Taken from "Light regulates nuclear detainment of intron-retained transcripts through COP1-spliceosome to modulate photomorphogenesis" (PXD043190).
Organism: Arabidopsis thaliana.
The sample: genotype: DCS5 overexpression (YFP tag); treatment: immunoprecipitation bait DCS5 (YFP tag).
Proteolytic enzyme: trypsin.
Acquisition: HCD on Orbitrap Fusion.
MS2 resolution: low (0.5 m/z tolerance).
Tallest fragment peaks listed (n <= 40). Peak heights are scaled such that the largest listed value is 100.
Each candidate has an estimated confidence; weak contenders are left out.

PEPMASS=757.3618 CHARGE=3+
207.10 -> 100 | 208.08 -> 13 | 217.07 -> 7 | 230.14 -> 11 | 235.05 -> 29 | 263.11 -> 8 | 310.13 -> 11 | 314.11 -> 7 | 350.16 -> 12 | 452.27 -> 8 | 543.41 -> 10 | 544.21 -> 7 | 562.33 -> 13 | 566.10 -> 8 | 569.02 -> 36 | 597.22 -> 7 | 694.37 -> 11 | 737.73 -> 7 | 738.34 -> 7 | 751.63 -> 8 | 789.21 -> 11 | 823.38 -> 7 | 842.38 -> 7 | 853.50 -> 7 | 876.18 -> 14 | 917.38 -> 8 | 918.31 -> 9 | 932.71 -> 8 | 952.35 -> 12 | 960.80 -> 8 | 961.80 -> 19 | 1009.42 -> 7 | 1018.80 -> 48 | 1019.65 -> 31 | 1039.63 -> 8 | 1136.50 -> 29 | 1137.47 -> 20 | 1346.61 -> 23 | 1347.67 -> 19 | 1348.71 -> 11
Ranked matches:
* SFDSEETKPLPSEEELAAYK 99%
PTMs: none
Error: -0.1 ppm
Intensity explained: 70%
Cleavages seen: 13 of 19
Observed mass: 2269.064 Da
Peaks accounted for:
207.10 -> 100 (a2+) | 208.08 -> 13 (unassigned) | 217.07 -> 7 (b2-H2O+) | 230.14 -> 11 (unassigned) | 235.05 -> 29 (b2+) | 263.11 -> 8 (unassigned) | 310.13 -> 11 (y2+) | 314.11 -> 7 (unassigned) | 350.16 -> 12 (b3+) | 452.27 -> 8 (y4+) | 543.41 -> 10 (unassigned) | 544.21 -> 7 (unassigned) | 562.33 -> 13 (unassigned) | 566.10 -> 8 (b5+) | 569.02 -> 36 (y10++ or y15+++) | 597.22 -> 7 (unassigned) | 694.37 -> 11 (y6+) | 737.73 -> 7 (y13++) | 738.34 -> 7 (unassigned) | 751.63 -> 8 (parent-H2O+++) | 789.21 -> 11 (b14++) | 823.38 -> 7 (y7+) | 842.38 -> 7 (unassigned) | 853.50 -> 7 (unassigned) | 876.18 -> 14 (unassigned) | 917.38 -> 8 (y16++) | 918.31 -> 9 (unassigned) | 932.71 -> 8 (unassigned) | 952.35 -> 12 (y8+) | 960.80 -> 8 (y17++) | 961.80 -> 19 (unassigned) | 1009.42 -> 7 (y18-H2O++) | 1018.80 -> 48 (y18++) | 1019.65 -> 31 (unassigned) | 1039.63 -> 8 (y9+) | 1136.50 -> 29 (y10+) | 1137.47 -> 20 (y10+ M+1) | 1346.61 -> 23 (y12+) | 1347.67 -> 19 (y12+ M+1) | 1348.71 -> 11 (unassigned)